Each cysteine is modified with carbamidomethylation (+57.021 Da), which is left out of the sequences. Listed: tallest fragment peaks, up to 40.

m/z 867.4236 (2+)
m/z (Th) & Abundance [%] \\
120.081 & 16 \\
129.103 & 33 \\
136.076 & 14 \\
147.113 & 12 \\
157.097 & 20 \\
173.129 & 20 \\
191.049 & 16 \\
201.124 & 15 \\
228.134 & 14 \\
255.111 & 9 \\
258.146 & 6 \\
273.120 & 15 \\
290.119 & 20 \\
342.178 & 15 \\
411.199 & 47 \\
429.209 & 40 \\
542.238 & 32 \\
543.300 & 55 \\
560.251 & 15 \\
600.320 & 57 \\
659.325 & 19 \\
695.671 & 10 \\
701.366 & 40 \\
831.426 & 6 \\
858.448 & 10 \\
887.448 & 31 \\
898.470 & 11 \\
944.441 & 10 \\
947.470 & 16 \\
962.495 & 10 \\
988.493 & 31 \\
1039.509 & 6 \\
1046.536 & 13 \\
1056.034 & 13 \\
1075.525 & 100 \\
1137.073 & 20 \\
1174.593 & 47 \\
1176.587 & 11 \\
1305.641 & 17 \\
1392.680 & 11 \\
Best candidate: (carb)-IANSMVSTWTGPPAMK
Reliability: 0.99
Next best: none found
Elemental formula: C75H120N20O23S2
Calculated monoisotopic mass: 1732.8277 Da
Mass error: +2.9 ppm
Matched intensity: 73%
Backbone bonds with an ion: 12 of 15
Residues whose order the peaks leave open: P12-M15
Marked peaks:
| m/z | ion |
|---|---|
| 129.103 | a1 |
| 147.113 | y1 |
| 157.097 | b1 |
| 228.134 | b2 |
| 255.111 | ANS-H2O internal |
| 273.120 | ANS internal |
| 342.178 | b3 |
| 411.199 | b4-H2O |
| 429.209 | b4 |
| 542.238 | b5-H2O |
| 543.300 | y5 |
| 560.251 | b5 |
| 600.320 | y6 |
| 659.325 | b6 |
| 701.366 | y7 |
| 887.448 | y8 |
| 988.493 | y9 |
| 1075.525 | y10 |
| 1174.593 | y11 |
| 1305.641 | y12 |
| 1392.680 | y13 |

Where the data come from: The sample derives from Homo sapiens. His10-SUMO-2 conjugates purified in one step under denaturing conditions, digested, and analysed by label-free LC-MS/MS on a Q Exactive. The sample: strain: U2OS; treatment: hydroxyurea; time: 24 h; extract: His10-SUMO-2 conjugate purification (denaturing). Proteolysis was carried out with trypsin. Peptide fragmentation: HCD.